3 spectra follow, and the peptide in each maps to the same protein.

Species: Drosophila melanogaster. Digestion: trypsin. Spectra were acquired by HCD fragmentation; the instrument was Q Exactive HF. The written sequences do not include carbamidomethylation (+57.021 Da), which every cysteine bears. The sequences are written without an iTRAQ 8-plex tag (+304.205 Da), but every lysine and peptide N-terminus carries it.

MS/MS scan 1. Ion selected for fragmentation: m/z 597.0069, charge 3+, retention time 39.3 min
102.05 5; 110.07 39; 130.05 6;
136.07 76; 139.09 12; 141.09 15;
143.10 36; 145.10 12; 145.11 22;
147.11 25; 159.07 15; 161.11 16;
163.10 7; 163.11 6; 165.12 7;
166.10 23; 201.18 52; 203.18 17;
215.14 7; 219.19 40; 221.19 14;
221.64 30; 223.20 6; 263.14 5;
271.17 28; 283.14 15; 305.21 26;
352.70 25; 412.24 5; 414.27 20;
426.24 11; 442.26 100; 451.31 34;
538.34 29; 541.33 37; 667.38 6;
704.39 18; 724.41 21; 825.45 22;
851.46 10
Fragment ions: 102.05 = immonium E, 110.07 = immonium H, 136.07 = immonium Y, 159.07 = int(TG), 215.14 = int(IT), 221.64 = b1++, 263.14 = int(VY), 271.17 = b2++, 305.21 = tag ion, 352.70 = b3++, 414.27 = a1+, 426.24 = b4++, 442.26 = b1+, 451.31 = y1+, 538.34 = y2+, 541.33 = b2+, 667.38 = y3+, 704.39 = b3+, 724.41 = y4+, 825.45 = y5+, 851.46 = b4+
Likeliest peptide: HVYFITGESK [99%]

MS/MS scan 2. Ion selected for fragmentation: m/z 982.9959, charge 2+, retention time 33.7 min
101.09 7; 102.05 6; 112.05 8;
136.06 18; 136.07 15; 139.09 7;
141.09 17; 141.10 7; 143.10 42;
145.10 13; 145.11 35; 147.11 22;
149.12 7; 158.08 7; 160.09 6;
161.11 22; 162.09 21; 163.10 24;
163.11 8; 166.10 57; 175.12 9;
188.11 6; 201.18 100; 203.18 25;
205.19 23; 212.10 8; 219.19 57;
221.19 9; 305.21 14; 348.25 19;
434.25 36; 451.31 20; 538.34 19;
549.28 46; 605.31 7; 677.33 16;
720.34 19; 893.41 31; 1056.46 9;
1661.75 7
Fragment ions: 102.05 = immonium E, 136.07 = immonium Y, 305.21 = tag ion, 434.25 = b1+, 451.31 = y1+, 538.34 = y2+, 549.28 = b2+, 677.33 = b3+, 893.41 = b5+, 1056.46 = b6+
Likeliest peptide: EDQTDYLEESK [99%]

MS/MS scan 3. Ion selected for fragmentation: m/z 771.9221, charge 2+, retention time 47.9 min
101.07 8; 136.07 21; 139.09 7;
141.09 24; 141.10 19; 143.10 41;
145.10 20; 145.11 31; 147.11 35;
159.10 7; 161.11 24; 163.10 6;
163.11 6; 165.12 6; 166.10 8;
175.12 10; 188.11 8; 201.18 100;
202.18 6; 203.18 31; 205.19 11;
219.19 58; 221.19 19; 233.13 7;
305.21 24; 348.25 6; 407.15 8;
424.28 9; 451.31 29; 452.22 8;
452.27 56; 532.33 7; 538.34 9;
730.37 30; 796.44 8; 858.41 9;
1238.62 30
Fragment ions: 101.07 = immonium Q, 136.07 = immonium Y, 305.21 = tag ion, 407.15 = int(YDQ), 424.28 = a1+, 451.31 = y1+, 452.27 = b1+, 538.34 = y2+, 730.37 = b3+, 796.44 = y4-NH3+, 858.41 = b4+
Likeliest peptide: FYDQFSK [98%]

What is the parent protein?
Heat shock protein 83 (Hsp83, P02828).

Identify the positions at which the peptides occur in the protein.
EDQTDYLEESK (180-190), FYDQFSK (422-428), HVYFITGESK (475-484).

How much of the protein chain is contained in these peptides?
28 of 717 residues; coverage 4%.